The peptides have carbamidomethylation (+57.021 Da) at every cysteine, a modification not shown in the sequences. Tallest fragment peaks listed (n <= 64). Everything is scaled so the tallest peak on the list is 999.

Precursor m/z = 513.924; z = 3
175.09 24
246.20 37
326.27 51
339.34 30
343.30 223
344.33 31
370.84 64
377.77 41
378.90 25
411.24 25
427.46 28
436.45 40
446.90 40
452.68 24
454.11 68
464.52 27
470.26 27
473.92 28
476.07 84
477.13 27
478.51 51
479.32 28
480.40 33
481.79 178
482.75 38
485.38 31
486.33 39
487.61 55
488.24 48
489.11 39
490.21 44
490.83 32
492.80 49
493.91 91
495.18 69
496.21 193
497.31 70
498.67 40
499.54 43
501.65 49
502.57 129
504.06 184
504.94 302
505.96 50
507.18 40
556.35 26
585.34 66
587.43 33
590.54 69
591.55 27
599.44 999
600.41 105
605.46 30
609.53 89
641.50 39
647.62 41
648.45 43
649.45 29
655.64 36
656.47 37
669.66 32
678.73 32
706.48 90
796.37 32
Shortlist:
* KVDPHQESMIEAR (confidence 98%)
PTMs: none
Matched intensity: 29%
Backbone bonds with an ion: 2 of 12
Neutral mass: 1538.750 Da
Order not fixed by the main ion series: K1-D3, P4-E11, A12-R13
Matched peaks: y2 at 246.20 | b3 at 343.30 | y10²⁺ at 599.44 | y6 or y12²⁺ at 706.48

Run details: Sample: Magallana gigas. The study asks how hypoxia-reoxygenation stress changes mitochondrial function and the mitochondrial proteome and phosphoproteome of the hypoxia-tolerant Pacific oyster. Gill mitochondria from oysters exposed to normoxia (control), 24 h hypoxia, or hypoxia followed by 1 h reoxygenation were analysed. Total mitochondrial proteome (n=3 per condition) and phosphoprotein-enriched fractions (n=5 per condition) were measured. Experimental condition: material: gill mitochondria; extract: phosphoprotein-enriched mitochondrial proteins. The sample was digested using trypsin. The fragment scans are low resolution (about ±0.5 m/z).